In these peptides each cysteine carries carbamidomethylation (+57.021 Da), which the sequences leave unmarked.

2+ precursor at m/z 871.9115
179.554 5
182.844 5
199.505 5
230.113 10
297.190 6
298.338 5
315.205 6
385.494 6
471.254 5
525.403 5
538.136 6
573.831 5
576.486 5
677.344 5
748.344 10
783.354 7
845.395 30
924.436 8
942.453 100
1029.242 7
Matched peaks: 748.344 -> y7, 845.395 -> y8, 942.453 -> y9, 230.113 -> b3, 471.254 -> b5, 924.436 -> y9-H2O, 783.354 -> b8-H2O
Best match: AGTLQDNTPPPSSDNTK
Chance of being right: 0.90
Mods: none; Chemical formula: C71H115N21O30; Theoretical neutral mass: 1741.8119 Da; Precursor error: -2.0 ppm; Cleavages seen: 5 of 16; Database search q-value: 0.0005; Protein: Uncharacterized protein (TRIADDRAFT_58983, B3S476)

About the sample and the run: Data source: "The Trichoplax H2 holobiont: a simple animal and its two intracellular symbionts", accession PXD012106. This one is from Trichoplax sp. H2. The protease used was trypsin. Acquired on Q Exactive with HCD.